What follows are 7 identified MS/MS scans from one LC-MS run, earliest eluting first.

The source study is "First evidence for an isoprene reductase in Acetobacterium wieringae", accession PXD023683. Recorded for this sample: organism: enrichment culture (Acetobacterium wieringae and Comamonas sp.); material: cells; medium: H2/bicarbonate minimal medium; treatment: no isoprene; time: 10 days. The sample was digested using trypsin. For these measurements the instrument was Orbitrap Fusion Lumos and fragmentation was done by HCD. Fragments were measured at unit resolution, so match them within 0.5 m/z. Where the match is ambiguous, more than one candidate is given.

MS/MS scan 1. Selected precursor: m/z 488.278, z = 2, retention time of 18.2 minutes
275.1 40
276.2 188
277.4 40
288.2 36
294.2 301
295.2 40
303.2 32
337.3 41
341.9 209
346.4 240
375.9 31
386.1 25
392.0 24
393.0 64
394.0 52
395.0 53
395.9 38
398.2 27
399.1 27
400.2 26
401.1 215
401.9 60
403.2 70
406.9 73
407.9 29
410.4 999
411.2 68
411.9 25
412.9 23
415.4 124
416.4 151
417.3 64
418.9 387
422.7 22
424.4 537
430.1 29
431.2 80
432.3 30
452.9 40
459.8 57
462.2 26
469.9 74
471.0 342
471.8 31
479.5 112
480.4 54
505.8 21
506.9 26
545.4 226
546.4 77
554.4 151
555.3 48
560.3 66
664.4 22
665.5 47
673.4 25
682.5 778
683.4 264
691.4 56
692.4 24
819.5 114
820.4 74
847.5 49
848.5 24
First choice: GVHHELRK
Reliability: 99%
Identified fragments:
275.1 40 ?
276.2 188 b_3-H2O
277.4 40 ?
288.2 36 ?
294.2 301 b_3
295.2 40 ?
303.2 32 y_2
337.3 41 ?
341.9 209 y_5 2+
346.4 240 ?
375.9 31 ?
386.1 25 ?
392.0 24 ?
393.0 64 ?
394.0 52 ?
395.0 53 ?
395.9 38 ?
398.2 27 ?
399.1 27 ?
400.2 26 ?
401.1 215 ?
401.9 60 ?
403.2 70 ?
406.9 73 ?
407.9 29 ?
410.4 999 y_6 2+
411.2 68 ?
411.9 25 ?
412.9 23 ?
415.4 124 b_7 2+
416.4 151 y_3
417.3 64 ?
418.9 387 ?
422.7 22 ?
424.4 537 ?
430.1 29 ?
431.2 80 b_4
432.3 30 b_4 isotope
452.9 40 ?
459.8 57 ?
462.2 26 ?
469.9 74 ?
471.0 342 ?
471.8 31 ?
479.5 112 prec-H2O 2+
480.4 54 ?
505.8 21 ?
506.9 26 ?
545.4 226 y_4
546.4 77 y_4 isotope
554.4 151 ?
555.3 48 ?
560.3 66 b_5
664.4 22 ?
665.5 47 ?
673.4 25 b_6
682.5 778 y_5
683.4 264 y_5 isotope
691.4 56 ?
692.4 24 ?
819.5 114 y_6
820.4 74 y_6 isotope
847.5 49 ?
848.5 24 ?

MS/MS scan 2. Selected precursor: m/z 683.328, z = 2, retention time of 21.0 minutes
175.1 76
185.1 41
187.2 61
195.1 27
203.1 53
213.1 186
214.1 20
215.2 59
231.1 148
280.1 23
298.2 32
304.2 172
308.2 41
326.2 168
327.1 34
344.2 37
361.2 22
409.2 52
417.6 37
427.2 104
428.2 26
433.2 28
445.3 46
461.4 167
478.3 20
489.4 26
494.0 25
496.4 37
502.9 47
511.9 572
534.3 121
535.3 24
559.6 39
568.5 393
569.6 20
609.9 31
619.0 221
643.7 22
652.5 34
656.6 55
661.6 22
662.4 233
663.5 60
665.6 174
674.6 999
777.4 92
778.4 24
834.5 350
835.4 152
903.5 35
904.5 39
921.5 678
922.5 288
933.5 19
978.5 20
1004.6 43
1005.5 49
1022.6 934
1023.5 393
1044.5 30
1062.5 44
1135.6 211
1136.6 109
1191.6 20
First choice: ETITSGDKTEER
Reliability: 99%
Identified fragments:
175.1 76 y_1
185.1 41 ?
187.2 61 ?
195.1 27 ?
203.1 53 a_2
213.1 186 b_2-H2O
214.1 20 ?
215.2 59 ?
231.1 148 b_2
280.1 23 ?
298.2 32 ?
304.2 172 y_2
308.2 41 ?
326.2 168 b_3-H2O
327.1 34 ?
344.2 37 b_3
361.2 22 ?
409.2 52 ?
417.6 37 ?
427.2 104 b_4-H2O
428.2 26 ?
433.2 28 y_3
445.3 46 b_4
461.4 167 y_8 2+
478.3 20 ?
489.4 26 ?
494.0 25 ?
496.4 37 ?
502.9 47 ?
511.9 572 y_9 2+
534.3 121 y_4
535.3 24 y_4 isotope
559.6 39 ?
568.5 393 y_10 2+
569.6 20 ?
609.9 31 ?
619.0 221 y_11 2+
643.7 22 ?
652.5 34 ?
656.6 55 ?
661.6 22 ?
662.4 233 y_5
663.5 60 y_5 isotope
665.6 174 ?
674.6 999 prec-H2O 2+
777.4 92 y_6
778.4 24 y_6 isotope
834.5 350 y_7
835.4 152 y_7 isotope
903.5 35 y_8-H2O
904.5 39 ?
921.5 678 y_8
922.5 288 y_8 isotope
933.5 19 b_9
978.5 20 ?
1004.6 43 y_9-H2O
1005.5 49 y_9-NH3
1022.6 934 y_9
1023.5 393 y_9 isotope
1044.5 30 b_10-H2O
1062.5 44 b_10
1135.6 211 y_10
1136.6 109 y_10 isotope
1191.6 20 b_11

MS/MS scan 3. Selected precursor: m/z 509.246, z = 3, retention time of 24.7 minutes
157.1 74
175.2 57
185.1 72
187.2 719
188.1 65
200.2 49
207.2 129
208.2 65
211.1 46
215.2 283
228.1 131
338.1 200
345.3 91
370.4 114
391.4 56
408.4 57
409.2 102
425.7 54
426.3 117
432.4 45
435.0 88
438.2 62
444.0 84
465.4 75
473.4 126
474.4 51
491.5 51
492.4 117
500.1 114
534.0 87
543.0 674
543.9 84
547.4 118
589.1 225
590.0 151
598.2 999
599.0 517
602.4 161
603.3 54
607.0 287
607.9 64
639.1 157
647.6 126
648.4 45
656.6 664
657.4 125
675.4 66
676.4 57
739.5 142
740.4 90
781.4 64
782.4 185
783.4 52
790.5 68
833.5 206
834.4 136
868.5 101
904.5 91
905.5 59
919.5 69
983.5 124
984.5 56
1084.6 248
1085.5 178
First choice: DVVQTDEHEQGLR
Reliability: 99%
Identified fragments:
157.1 74 y_1-H2O
175.2 57 y_1
185.1 72 ?
187.2 719 a_2
188.1 65 ?
200.2 49 ?
207.2 129 ?
208.2 65 ?
211.1 46 ?
215.2 283 b_2
228.1 131 ?
338.1 200 ?
345.3 91 y_3
370.4 114 y_6 2+
391.4 56 ?
408.4 57 ?
409.2 102 ?
425.7 54 ?
426.3 117 ?
432.4 45 ?
435.0 88 y_7 2+
438.2 62 ?
444.0 84 ?
465.4 75 ?
473.4 126 y_4
474.4 51 y_4 isotope
491.5 51 ?
492.4 117 y_8 2+
500.1 114 ?
534.0 87 y_9-H2O 2+
543.0 674 y_9 2+
543.9 84 ?
547.4 118 ?
589.1 225 ?
590.0 151 ?
598.2 999 ?
599.0 517 ?
602.4 161 y_5
603.3 54 y_5 isotope
607.0 287 y_10 2+
607.9 64 ?
639.1 157 ?
647.6 126 y_11-H2O 2+
648.4 45 ?
656.6 664 y_11 2+
657.4 125 ?
675.4 66 ?
676.4 57 ?
739.5 142 y_6
740.4 90 ?
781.4 64 ?
782.4 185 ?
783.4 52 ?
790.5 68 ?
833.5 206 ?
834.4 136 ?
868.5 101 y_7
904.5 91 ?
905.5 59 ?
919.5 69 ?
983.5 124 y_8
984.5 56 y_8 isotope
1084.6 248 y_9
1085.5 178 y_9 isotope

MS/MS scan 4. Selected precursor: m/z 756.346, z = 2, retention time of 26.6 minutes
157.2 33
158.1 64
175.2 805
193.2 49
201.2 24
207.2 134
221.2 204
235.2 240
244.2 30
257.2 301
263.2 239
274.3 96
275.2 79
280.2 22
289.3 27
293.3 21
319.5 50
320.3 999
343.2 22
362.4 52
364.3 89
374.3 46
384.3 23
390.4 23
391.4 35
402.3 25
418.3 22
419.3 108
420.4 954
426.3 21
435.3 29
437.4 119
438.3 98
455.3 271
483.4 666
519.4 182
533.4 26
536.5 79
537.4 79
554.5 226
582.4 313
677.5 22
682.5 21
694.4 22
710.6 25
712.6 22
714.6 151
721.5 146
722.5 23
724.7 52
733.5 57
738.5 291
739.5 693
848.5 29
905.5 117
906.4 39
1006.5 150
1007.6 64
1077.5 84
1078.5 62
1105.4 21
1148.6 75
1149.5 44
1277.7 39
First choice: AYEAATGDSLDEAAK
Reliability: 90%
Identified fragments:
157.2 33 ?
158.1 64 ?
175.2 805 ?
193.2 49 ?
201.2 24 y_2-NH3
207.2 134 a_2
221.2 204 ?
235.2 240 b_2
244.2 30 ?
257.2 301 ?
263.2 239 ?
274.3 96 ?
275.2 79 ?
280.2 22 ?
289.3 27 y_3
293.3 21 ?
319.5 50 ?
320.3 999 ?
343.2 22 ?
362.4 52 ?
364.3 89 b_3
374.3 46 ?
384.3 23 ?
390.4 23 ?
391.4 35 ?
402.3 25 ?
418.3 22 y_4
419.3 108 ?
420.4 954 ?
426.3 21 ?
435.3 29 b_4
437.4 119 ?
438.3 98 ?
455.3 271 ?
483.4 666 ?
519.4 182 ?
533.4 26 y_5
536.5 79 ?
537.4 79 ?
554.5 226 ?
582.4 313 ?
677.5 22 ?
682.5 21 ?
694.4 22 ?
710.6 25 ?
712.6 22 ?
714.6 151 ?
721.5 146 ?
722.5 23 ?
724.7 52 ?
733.5 57 y_7
738.5 291 ?
739.5 693 ?
848.5 29 ?
905.5 117 y_9
906.4 39 y_9 isotope
1006.5 150 y_10
1007.6 64 y_10 isotope
1077.5 84 y_11
1078.5 62 y_11 isotope
1105.4 21 ?
1148.6 75 y_12
1149.5 44 y_12 isotope
1277.7 39 y_13

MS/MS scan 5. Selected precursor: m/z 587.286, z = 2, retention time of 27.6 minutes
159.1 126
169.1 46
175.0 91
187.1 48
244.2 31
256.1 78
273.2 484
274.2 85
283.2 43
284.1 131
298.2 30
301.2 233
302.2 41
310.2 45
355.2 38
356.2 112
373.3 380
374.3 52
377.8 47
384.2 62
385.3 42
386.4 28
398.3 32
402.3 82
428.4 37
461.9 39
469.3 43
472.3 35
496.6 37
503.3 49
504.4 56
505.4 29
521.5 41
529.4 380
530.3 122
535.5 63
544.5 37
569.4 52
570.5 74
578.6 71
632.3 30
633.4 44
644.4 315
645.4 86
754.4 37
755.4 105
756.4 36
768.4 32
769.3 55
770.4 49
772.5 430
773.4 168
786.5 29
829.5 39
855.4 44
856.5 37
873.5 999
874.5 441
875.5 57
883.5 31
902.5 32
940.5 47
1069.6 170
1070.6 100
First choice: NWTQDGVPTR
Reliability: 99%
Identified fragments:
159.1 126 imm W
169.1 46 ?
175.0 91 y_1
187.1 48 ?
244.2 31 ?
256.1 78 ?
273.2 484 a_2
274.2 85 ?
283.2 43 b_2-H2O
284.1 131 b_2-NH3
298.2 30 ?
301.2 233 b_2
302.2 41 ?
310.2 45 ?
355.2 38 y_3-H2O
356.2 112 y_3-NH3
373.3 380 y_3
374.3 52 ?
377.8 47 ?
384.2 62 b_3-H2O
385.3 42 ?
386.4 28 ?
398.3 32 ?
402.3 82 b_3
428.4 37 ?
461.9 39 ?
469.3 43 ?
472.3 35 y_4
496.6 37 ?
503.3 49 ?
504.4 56 ?
505.4 29 ?
521.5 41 ?
529.4 380 y_5
530.3 122 b_4
535.5 63 ?
544.5 37 ?
569.4 52 ?
570.5 74 ?
578.6 71 ?
632.3 30 ?
633.4 44 ?
644.4 315 y_6
645.4 86 b_5
754.4 37 y_7-H2O
755.4 105 y_7-NH3
756.4 36 y_7-NH3 isotope
768.4 32 ?
769.3 55 ?
770.4 49 ?
772.5 430 y_7
773.4 168 y_7 isotope
786.5 29 ?
829.5 39 ?
855.4 44 y_8-H2O
856.5 37 ?
873.5 999 y_8
874.5 441 y_8 isotope
875.5 57 ?
883.5 31 ?
902.5 32 ?
940.5 47 ?
1069.6 170 ?
1070.6 100 ?

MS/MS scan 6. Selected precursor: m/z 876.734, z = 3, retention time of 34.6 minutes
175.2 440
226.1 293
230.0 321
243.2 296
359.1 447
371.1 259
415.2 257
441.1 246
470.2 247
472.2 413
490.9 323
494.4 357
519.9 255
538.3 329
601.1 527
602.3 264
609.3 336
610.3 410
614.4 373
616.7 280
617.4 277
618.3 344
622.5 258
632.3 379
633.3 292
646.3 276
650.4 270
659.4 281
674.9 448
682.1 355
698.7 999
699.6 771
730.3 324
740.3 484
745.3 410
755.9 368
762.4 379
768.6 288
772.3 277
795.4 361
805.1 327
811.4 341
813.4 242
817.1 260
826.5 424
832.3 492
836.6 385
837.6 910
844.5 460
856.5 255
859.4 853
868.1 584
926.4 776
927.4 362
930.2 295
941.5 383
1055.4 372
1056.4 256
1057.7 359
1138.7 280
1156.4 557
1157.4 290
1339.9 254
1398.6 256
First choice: TQEIINQASSSANQTEDAMDAFTR
Reliability: 99%
Identified fragments:
175.2 440 y_1
226.1 293 ?
230.0 321 b_2
243.2 296 ?
359.1 447 b_3
371.1 259 ?
415.2 257 ?
441.1 246 ?
470.2 247 ?
472.2 413 b_4
490.9 323 ?
494.4 357 y_4
519.9 255 ?
538.3 329 ?
601.1 527 ?
602.3 264 ?
609.3 336 y_5
610.3 410 ?
614.4 373 ?
616.7 280 ?
617.4 277 ?
618.3 344 ?
622.5 258 ?
632.3 379 ?
633.3 292 ?
646.3 276 ?
650.4 270 ?
659.4 281 ?
674.9 448 ?
682.1 355 ?
698.7 999 ?
699.6 771 ?
730.3 324 ?
740.3 484 y_6
745.3 410 ?
755.9 368 ?
762.4 379 ?
768.6 288 ?
772.3 277 ?
795.4 361 ?
805.1 327 ?
811.4 341 y_7
813.4 242 y_15-H2O 2+
817.1 260 ?
826.5 424 ?
832.3 492 ?
836.6 385 ?
837.6 910 ?
844.5 460 ?
856.5 255 ?
859.4 853 ?
868.1 584 ?
926.4 776 y_8
927.4 362 y_8 isotope
930.2 295 ?
941.5 383 ?
1055.4 372 y_9
1056.4 256 y_9 isotope
1057.7 359 ?
1138.7 280 ?
1156.4 557 y_10
1157.4 290 y_10 isotope
1339.9 254 ?
1398.6 256 y_12

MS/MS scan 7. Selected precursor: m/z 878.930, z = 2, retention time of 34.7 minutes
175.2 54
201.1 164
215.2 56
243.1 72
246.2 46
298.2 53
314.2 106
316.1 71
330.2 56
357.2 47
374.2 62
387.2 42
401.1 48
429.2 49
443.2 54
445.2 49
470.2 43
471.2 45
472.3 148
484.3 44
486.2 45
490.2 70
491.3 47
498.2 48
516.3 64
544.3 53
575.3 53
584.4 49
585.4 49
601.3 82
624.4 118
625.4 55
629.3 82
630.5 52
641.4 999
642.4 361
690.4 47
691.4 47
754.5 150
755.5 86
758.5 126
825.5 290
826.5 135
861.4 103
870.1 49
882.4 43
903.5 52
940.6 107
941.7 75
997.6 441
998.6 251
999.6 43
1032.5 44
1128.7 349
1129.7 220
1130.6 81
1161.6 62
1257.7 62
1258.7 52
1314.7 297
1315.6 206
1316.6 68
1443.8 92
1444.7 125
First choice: AEIEGEMGDALPGLQAR
Reliability: 99%
Identified fragments:
175.2 54 y_1
201.1 164 b_2
215.2 56 ?
243.1 72 ?
246.2 46 y_2
298.2 53 ?
314.2 106 b_3
316.1 71 ?
330.2 56 ?
357.2 47 y_3-NH3
374.2 62 y_3
387.2 42 ?
401.1 48 ?
429.2 49 ?
443.2 54 b_4
445.2 49 ?
470.2 43 y_4-NH3
471.2 45 ?
472.3 148 a_5
484.3 44 ?
486.2 45 ?
490.2 70 ?
491.3 47 ?
498.2 48 ?
516.3 64 ?
544.3 53 y_5
575.3 53 ?
584.4 49 ?
585.4 49 ?
601.3 82 a_6
624.4 118 y_6-NH3
625.4 55 y_6-NH3 isotope
629.3 82 b_6
630.5 52 ?
641.4 999 y_6
642.4 361 y_6 isotope
690.4 47 ?
691.4 47 ?
754.5 150 y_7
755.5 86 y_7 isotope
758.5 126 ?
825.5 290 y_8
826.5 135 y_8 isotope
861.4 103 ?
870.1 49 prec-H2O 2+
882.4 43 ?
903.5 52 ?
940.6 107 y_9
941.7 75 y_9 isotope
997.6 441 y_10
998.6 251 y_10 isotope
999.6 43 ?
1032.5 44 ?
1128.7 349 y_11
1129.7 220 y_11 isotope
1130.6 81 ?
1161.6 62 ?
1257.7 62 y_12
1258.7 52 y_12 isotope
1314.7 297 y_13
1315.6 206 y_13 isotope
1316.6 68 ?
1443.8 92 y_14
1444.7 125 ?